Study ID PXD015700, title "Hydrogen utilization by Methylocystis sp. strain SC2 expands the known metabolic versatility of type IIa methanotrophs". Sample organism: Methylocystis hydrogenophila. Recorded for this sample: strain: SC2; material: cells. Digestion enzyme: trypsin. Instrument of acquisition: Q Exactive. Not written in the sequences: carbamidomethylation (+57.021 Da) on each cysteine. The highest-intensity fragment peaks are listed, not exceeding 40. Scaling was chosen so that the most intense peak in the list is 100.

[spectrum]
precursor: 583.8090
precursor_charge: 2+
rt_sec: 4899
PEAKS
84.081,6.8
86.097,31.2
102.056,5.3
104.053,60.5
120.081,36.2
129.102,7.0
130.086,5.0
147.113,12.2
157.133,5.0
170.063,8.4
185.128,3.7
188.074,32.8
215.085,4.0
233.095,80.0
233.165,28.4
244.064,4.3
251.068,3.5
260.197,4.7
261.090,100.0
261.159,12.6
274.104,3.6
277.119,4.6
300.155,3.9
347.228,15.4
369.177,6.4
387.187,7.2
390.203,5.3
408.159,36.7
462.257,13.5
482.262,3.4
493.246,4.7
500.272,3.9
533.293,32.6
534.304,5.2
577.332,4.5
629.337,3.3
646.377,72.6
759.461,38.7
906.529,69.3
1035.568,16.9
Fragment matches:
m/z 84.081: K-NH3 immonium
m/z 86.097: L/I immonium
m/z 102.056: E immonium
m/z 104.053: M immonium
m/z 120.081: F immonium
m/z 129.102: y1-H2O
m/z 130.086: y1-NH3
m/z 147.113: y1
m/z 157.133: internal IA-CO
m/z 185.128: internal IA
m/z 233.095: a2
m/z 233.165: internal FI-CO
m/z 260.197: y2
m/z 261.090: b2
m/z 261.159: internal FI
m/z 274.104: internal ADS
m/z 277.119: internal EF
m/z 300.155: internal IAD
m/z 347.228: y3
m/z 387.187: internal IADS
m/z 390.203: internal EFI
m/z 408.159: b3
m/z 462.257: y4
m/z 533.293: y5
m/z 646.377: y6
m/z 759.461: y7
m/z 906.529: y8
m/z 1035.568: y9
Leading candidate: MEFIIADSIK
Confidence in the match: 99%
Mods: none; Observed mass: 1165.603 Da; Order not shown by the fragments: none